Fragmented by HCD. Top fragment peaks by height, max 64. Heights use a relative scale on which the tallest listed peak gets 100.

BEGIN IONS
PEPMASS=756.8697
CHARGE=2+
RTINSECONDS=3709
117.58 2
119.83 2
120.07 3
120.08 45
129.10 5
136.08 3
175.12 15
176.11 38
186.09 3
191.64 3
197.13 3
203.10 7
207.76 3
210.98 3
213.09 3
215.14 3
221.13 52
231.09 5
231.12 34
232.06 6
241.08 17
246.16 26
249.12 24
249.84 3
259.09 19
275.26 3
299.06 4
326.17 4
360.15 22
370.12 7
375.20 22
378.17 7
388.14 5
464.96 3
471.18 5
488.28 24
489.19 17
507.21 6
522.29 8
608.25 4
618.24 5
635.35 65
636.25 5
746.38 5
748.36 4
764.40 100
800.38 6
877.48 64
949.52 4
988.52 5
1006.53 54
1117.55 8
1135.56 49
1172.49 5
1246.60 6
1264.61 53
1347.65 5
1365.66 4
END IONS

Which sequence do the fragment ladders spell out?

Precursor m/z 756.8697 at 2+ works out to 1511.725 Da neutral mass.

y series, C-terminal residue first, counted from water plus a proton (19.018):
y1 175.12: +156.10 = R
y2 246.16: +71.04 = A
y3 375.20: +129.04 = E
y4 488.28: +113.08 = L/I
y5 635.35: +147.07 = F
y6 764.40: +129.05 = E
y7 877.48: +113.08 = L/I
y8 1006.53: +129.05 = E
y9 1135.56: +129.03 = E
y10 1264.61: +129.05 = E
y11 1365.66: +101.05 = T
From the final y ion to the whole peptide (MH+): 147.07 = F

The b series goes from the N-terminus, and its starting value is a proton (1.007):
b2 249.12: +248.11 = perhaps F + T (order unknown)
b3 378.17: +129.05 = E
b4 507.21: +129.04 = E
b5 636.25: +129.04 = E

We match the spectrum to FTEEEIEFLEAR, calculated mass 1511.714 Da. Caveat: nothing in these steps tells L from I.

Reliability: 99%
Peak identities: y1 at 175.12 | y2 at 246.16 | y3 at 375.20 | y4 at 488.28 | y5 at 635.35 | y6 at 764.40 | y7 at 877.48 | y8 at 1006.53 | y9 at 1135.56 | y10 at 1264.61 | y11 at 1365.66 | b2 at 249.12 | b3 at 378.17 | b4 at 507.21 | b5 at 636.25 | y6-18 at 746.38 | y8-18 at 988.52 | y9-18 at 1117.55 | y10-18 at 1246.60 | y11-18 at 1347.65 | b2-18 at 231.12 | b3-18 at 360.15 | b5-18 at 618.24 | a2 at 221.13 | EE-18 internal at 241.08 | EE internal at 259.09 | immonium F at 120.08